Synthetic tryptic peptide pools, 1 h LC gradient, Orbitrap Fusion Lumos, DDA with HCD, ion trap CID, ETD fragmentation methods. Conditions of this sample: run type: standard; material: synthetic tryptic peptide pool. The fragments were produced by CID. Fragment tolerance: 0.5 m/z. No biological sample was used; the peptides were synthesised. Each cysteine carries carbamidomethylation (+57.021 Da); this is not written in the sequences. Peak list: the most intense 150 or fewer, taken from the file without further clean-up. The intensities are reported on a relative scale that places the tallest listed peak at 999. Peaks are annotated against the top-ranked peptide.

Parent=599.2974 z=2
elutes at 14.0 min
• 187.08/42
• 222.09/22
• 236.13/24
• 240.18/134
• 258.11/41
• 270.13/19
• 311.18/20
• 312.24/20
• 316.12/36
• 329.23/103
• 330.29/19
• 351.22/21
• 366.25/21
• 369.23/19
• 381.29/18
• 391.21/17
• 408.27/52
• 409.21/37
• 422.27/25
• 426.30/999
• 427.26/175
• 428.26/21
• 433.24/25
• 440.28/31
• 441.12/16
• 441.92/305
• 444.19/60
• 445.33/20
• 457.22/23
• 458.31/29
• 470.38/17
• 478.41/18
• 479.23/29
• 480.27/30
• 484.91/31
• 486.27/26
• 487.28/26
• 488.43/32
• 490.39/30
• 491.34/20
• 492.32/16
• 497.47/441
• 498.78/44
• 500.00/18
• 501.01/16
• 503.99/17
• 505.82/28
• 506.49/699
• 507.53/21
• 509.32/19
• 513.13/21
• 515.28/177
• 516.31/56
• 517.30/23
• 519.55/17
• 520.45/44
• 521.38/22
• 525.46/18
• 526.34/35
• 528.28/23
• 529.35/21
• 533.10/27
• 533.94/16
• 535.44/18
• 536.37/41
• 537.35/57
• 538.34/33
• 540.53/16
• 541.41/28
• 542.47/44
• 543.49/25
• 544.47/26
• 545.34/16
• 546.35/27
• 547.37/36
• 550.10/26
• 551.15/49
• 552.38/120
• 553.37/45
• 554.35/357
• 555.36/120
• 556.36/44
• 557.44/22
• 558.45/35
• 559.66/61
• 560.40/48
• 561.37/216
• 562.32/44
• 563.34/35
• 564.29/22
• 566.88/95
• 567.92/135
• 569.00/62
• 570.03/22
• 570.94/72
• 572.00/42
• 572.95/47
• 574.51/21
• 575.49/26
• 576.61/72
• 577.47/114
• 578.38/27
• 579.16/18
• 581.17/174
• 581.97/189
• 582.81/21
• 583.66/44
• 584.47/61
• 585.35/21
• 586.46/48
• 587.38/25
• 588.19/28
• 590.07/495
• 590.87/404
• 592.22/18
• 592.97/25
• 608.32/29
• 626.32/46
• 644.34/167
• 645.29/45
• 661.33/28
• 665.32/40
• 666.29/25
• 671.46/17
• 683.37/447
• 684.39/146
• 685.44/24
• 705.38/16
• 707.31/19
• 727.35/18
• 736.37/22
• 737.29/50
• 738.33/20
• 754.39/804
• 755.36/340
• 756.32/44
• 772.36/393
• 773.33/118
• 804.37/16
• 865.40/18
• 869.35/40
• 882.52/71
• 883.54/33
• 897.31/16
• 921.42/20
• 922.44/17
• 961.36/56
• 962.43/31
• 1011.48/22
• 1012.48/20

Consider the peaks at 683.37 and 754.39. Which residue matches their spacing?
Gap: 71.02 | Match: alanine (A) | Residue mass: 71.04

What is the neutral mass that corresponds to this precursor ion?
1196.580 Da, the result of (m/z minus 1.00728) times 2.

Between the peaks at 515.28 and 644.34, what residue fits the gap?
Gap 129.06: glutamate (E), residue mass 129.04.

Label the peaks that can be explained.
- 187.08: b2
- 311.18: y3-H2O
- 316.12: b3
- 329.23: y3
- 408.27: y4-H2O
- 426.30: y4
- 441.92: y8(2+)
- 444.19: b4
- 445.33: b4 M+1
- 506.49: y9(2+)
- 515.28: b5
- 516.31: b5 M+1
- 537.35: y5-NH3
- 554.35: y5
- 555.36: y5 M+1
- 590.07: p-H2O(2+)
- 626.32: b6-H2O
- 644.34: b6
- 645.29: b6 M+1
- 665.32: y6-H2O
- 683.37: y6
- 684.39: y6 M+1
- 736.37: y7-H2O
- 754.39: y7
- 755.36: y7 M+1
- 772.36: b7
- 773.33: b7 M+1
- 869.35: b8
- 882.52: y8
- 883.54: y8 M+1

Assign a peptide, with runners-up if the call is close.
GEEKAEQPPGR - near certain, 99%

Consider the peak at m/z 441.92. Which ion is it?
You are looking at y8(2+) at m/z 441.92, which corresponds to the last 8 residues (KAEQPPGR), charge 2+.

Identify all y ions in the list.
y3, y4, y5, y6, y7, y8 and y9.

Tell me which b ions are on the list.
b2, b3, b4, b5, b6, b7 and b8.